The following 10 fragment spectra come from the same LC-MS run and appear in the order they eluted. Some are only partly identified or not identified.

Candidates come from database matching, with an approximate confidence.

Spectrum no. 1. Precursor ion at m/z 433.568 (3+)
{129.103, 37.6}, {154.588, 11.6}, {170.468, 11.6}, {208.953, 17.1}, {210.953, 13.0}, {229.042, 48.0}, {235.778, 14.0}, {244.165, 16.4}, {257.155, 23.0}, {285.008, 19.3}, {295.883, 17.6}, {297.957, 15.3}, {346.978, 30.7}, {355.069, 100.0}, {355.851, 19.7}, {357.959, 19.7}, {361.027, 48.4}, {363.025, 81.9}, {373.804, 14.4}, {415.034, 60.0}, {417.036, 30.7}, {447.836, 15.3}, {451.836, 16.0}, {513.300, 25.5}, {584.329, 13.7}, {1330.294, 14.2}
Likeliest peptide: KAEEEKAPATPK
Confidence: probable, 90%
Calculated monoisotopic mass: 1297.6878 Da
Bonds covered: 3 of 11
Measured neutral mass: 1297.682 Da
Residues whose order the peaks leave open: K1-K6, P8-T10, P11-K12
Peak labels: 129.10 = y_1-H2O | 513.30 = y_5 | 257.16 = y_5^2+ | 244.17 = y_2 | 584.33 = y_6

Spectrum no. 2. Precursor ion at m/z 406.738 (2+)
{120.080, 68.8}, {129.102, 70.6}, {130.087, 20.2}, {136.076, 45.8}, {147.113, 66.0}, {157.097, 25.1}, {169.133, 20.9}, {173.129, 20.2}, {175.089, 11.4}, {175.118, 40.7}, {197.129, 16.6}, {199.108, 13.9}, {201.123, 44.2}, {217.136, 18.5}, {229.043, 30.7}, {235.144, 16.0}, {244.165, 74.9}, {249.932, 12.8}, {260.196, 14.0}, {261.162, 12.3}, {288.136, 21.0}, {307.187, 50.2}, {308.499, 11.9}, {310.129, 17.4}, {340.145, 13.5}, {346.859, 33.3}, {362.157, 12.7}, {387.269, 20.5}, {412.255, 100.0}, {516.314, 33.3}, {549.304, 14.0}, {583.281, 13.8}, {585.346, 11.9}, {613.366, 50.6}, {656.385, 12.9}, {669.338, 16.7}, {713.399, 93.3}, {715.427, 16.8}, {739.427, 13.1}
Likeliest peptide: VGMIPAPK
Confidence: confident, 99%
Calculated monoisotopic mass: 811.4626 Da
Bonds covered: 6 of 7
Measured neutral mass: 811.461 Da
Residues whose order the peaks leave open: P5-A6
Peak labels: 412.26 = y_4 | 713.40 = y_7 | 244.17 = y_2 | 129.10 = a_2 | 147.11 = y_1 | 157.10 = b_2 | 288.14 = b_3 | 130.09 = y_1-NH3 | 656.39 = y_6

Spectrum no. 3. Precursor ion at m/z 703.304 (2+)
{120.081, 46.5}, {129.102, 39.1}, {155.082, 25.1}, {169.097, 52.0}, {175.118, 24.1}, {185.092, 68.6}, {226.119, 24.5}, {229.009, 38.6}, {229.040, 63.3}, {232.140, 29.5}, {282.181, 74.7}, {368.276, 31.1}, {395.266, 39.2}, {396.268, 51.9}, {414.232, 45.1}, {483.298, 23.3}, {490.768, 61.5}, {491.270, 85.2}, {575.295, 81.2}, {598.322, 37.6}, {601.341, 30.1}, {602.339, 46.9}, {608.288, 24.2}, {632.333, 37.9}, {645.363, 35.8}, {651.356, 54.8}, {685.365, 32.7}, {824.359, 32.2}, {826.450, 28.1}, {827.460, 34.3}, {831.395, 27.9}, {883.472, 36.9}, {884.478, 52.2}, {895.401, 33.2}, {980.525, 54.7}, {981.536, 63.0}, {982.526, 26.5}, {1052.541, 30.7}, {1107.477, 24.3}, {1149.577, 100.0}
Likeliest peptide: FSEFASETGM(ox)AGR
Confidence: probable, 90%
Calculated monoisotopic mass: 1404.5980 Da
Bonds covered: 5 of 12
Measured neutral mass: 1404.593 Da
Residues whose order the peaks leave open: F1-F4, S6-E7, T8-A11
Peak labels: 120.08 = imm(F) | 895.40 = y_9 | 824.36 = y_8 | 232.14 = y_2 | 831.40 = y_9-CH4SO | 608.29 = y_6 | 175.12 = y_1

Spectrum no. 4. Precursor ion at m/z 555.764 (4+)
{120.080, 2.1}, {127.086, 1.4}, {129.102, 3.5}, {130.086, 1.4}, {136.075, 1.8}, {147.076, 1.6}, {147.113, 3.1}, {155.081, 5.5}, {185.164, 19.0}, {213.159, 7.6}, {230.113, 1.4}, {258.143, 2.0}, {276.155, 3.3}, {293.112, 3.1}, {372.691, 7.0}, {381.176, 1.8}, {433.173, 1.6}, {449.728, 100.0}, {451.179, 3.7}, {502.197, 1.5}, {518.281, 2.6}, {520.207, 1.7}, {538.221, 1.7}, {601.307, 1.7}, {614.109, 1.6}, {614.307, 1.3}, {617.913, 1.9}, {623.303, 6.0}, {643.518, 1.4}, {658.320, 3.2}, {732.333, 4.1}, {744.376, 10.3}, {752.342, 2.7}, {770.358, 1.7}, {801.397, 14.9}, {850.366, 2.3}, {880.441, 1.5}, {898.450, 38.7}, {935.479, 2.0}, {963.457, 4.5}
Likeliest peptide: KGPVM(ox)EVPC(cam)DKPFSEEQAR
Confidence: possible, 60%
Measured neutral mass: 2219.027 Da
Peak labels: 963.46 = y_8 | 732.33 = y_12^2+ | 658.32 = b_6 | 120.08 = imm(F)
Another precursor seems to contribute: LVPGPELEEK (2+, m/z 555.80): 147.11 = y_1 | 213.16 = b_2 | 276.16 = y_2 | 518.28 = y_4 | 744.38 = y_6 | 801.40 = y_7 | 898.45 = y_8

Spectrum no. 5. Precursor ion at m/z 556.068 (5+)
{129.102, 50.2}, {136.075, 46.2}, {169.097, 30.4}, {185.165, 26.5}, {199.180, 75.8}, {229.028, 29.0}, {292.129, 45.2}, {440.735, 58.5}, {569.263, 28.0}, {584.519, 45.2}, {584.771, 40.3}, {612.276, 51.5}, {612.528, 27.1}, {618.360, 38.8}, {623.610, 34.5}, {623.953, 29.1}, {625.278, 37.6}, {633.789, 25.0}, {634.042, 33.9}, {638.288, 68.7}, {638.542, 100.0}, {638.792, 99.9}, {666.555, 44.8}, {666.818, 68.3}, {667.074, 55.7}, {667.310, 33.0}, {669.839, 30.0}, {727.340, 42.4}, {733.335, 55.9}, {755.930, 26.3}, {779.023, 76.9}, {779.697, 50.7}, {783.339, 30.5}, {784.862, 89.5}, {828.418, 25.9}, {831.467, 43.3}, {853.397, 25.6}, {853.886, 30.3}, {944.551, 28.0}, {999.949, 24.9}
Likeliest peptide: LLSQHSIEYHDDELSELRGESYR
Confidence: probable, 90%
Calculated monoisotopic mass: 2775.3100 Da
Bonds covered: 8 of 22
Measured neutral mass: 2775.304 Da
Residues whose order the peaks leave open: L1-Q4, S6-E8, E13-E16, L17-R23
Peak labels: 784.86 = y_13^2+ | 779.02 = y_19^3+ | 199.18 = a_2 | 440.74 = y_7^2+ | 733.34 = y_18^3+ | 136.08 = imm(Y) | 727.34 = y_12^2+ | 623.61 = y_15^3+ | 669.84 = y_11^2+ | 569.26 = y_14^3+ | 853.40 = y_14^2+

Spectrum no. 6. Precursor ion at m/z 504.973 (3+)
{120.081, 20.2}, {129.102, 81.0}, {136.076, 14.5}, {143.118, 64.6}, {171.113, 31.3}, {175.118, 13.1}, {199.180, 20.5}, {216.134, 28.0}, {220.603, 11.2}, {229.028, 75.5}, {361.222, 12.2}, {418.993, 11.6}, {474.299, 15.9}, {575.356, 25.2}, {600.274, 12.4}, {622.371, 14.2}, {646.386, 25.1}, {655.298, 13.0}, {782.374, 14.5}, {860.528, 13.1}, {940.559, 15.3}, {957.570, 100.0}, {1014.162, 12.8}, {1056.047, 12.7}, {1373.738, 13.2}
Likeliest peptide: GLVASKPTLATLSVR
Confidence: confident, 99%
Calculated monoisotopic mass: 1511.9035 Da
Bonds covered: 9 of 14
Measured neutral mass: 1511.897 Da
Residues whose order the peaks leave open: G1-L2, A4-K6, T8-L9, S13-V14
Peak labels: 957.57 = y_9 | 143.12 = a_2 | 171.11 = b_2 | 216.13 = int. SK | 575.36 = y_5 | 646.39 = y_6 | 474.30 = y_4 | 940.56 = y_9-NH3 | 622.37 = y_12^2+ | 175.12 = y_1 | 860.53 = y_8 | 361.22 = y_3

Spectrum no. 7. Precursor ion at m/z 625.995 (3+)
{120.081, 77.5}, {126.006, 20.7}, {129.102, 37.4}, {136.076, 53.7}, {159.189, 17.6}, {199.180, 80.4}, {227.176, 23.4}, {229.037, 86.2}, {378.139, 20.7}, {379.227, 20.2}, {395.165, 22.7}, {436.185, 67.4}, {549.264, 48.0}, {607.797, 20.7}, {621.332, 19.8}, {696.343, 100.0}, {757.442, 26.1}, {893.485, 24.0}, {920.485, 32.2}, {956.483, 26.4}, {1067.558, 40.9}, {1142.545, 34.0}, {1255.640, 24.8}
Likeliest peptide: LLQEHLGEFIFLC(cam)EK
Confidence: confident, 99%
Calculated monoisotopic mass: 1874.9601 Da
Bonds covered: 8 of 14
Measured neutral mass: 1874.963 Da
Residues whose order the peaks leave open: Q3-H5, G7-E8, C13-K15
Peak labels: 696.34 = y_5 | 199.18 = a_2 | 120.08 = imm(F) | 436.19 = y_3 | 549.26 = y_4 | 1067.56 = b_9 | 129.10 = y_1-H2O | 1142.55 = y_9 | 920.49 = b_8 | 956.48 = y_7 | 1255.64 = y_10 | 227.18 = b_2 | 395.17 = int. QEH | 621.33 = b_5

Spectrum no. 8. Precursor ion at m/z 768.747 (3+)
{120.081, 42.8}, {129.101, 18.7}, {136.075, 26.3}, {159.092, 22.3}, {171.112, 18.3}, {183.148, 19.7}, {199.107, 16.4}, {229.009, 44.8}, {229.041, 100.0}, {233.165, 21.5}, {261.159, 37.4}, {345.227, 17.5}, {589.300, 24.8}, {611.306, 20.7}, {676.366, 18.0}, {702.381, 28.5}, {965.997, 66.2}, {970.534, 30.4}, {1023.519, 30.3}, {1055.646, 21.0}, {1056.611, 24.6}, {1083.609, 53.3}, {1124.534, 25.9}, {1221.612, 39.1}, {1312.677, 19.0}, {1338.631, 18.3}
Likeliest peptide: LFIPDRDLIPTGTYIEDVAR
Confidence: probable, 90%
Calculated monoisotopic mass: 2303.2161 Da
Bonds covered: 8 of 19
Measured neutral mass: 2303.219 Da
Residues whose order the peaks leave open: L1-F2, P4-L8, P10-T11, G12-Y14, E16-D17, V18-R20
Peak labels: 966.00 = y_17^2+ | 1083.61 = b_9 | 120.08 = imm(F) | 1221.61 = y_11 | 261.16 = b_2 | 970.53 = b_8 | 1023.52 = y_9 | 702.38 = y_6 | 136.08 = imm(Y) | 589.30 = y_5 | 233.17 = a_2 | 611.31 = y_11^2+ | 171.11 = int. VA | 345.23 = y_3 | 199.11 = int. PT

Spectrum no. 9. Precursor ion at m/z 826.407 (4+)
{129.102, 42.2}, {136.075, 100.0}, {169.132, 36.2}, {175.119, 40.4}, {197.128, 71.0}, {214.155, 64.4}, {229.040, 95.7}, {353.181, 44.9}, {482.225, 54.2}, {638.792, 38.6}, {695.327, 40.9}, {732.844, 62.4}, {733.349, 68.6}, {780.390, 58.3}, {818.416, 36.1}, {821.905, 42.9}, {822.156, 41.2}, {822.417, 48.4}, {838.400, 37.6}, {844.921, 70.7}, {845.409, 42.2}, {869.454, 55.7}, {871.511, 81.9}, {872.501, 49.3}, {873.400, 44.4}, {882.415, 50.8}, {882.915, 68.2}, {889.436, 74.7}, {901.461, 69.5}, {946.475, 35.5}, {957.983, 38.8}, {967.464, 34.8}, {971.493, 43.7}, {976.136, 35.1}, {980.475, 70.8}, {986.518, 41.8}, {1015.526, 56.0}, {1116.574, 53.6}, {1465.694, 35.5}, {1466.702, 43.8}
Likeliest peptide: QLQELEDKQNADISAM(ox)QDTINKLENELR
Confidence: possible, 60%
Measured neutral mass: 3301.599 Da
Peak labels: 889.44 = y_15^2+ | 214.16 = a_2 | 482.23 = b_4-NH3 | 353.18 = b_3-NH3 | 821.91 = parent-H2O^4+ | 822.16 = parent-NH3^4+ | 175.12 = y_1 | 838.40 = b_7-H2O | 967.46 = b_8-NH3

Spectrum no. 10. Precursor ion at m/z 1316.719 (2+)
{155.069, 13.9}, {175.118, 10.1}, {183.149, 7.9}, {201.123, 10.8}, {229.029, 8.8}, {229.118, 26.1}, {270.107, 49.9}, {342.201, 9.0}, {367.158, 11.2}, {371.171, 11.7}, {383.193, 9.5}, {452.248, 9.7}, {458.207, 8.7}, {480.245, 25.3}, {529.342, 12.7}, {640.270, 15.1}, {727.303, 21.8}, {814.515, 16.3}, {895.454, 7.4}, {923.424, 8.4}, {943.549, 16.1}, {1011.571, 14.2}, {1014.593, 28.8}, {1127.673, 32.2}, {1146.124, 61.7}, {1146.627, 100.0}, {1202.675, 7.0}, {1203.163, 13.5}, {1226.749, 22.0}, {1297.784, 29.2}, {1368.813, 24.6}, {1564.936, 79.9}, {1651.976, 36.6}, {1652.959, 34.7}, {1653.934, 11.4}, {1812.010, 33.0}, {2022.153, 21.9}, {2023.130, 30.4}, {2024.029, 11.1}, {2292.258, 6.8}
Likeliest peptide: DLLPGDPIC(cam)SPVAAVLAEATIQLIR
Confidence: confident, 99%
Calculated monoisotopic mass: 2631.4306 Da
Bonds covered: 15 of 24
Measured neutral mass: 2631.423 Da
Residues whose order the peaks leave open: D1-L2, P4-D6, P7-I8, P11-V12, A19-I21, Q22-I24
Peak labels: 1146.63 = y_22^2+ iso1 | 1564.94 = y_15 | 1146.12 = y_22^2+ | 270.11 = int. PGD | 1651.98 = y_16 | 1812.01 = y_17 | 1127.67 = y_10 | 1297.78 = y_12 | 1014.59 = y_9 | 229.12 = b_2 | 480.25 = int. PGDPI | 1368.81 = y_13 | 1226.75 = y_11 | 2022.15 = y_19 | 814.52 = y_7 | 943.55 = y_8 | 640.27 = int. PGDPIC(cam) | 1011.57 = y_19^2+ | 529.34 = y_4 | 371.17 = int. PIC(cam) | 367.16 = int. PGDP | 201.12 = a_2 | 175.12 = y_1 | 383.19 = int. LPGD | 342.20 = b_3 | 458.21 = int. PIC(cam)S | 1202.68 = y_23^2+

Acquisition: The sample was taken from Homo sapiens. Conditions of this sample: material: frontal cortex; clinical group: Alzheimer's disease. enzyme=trypsin. Fragmentation was carried out by HCD, with Orbitrap Eclipse as the instrument.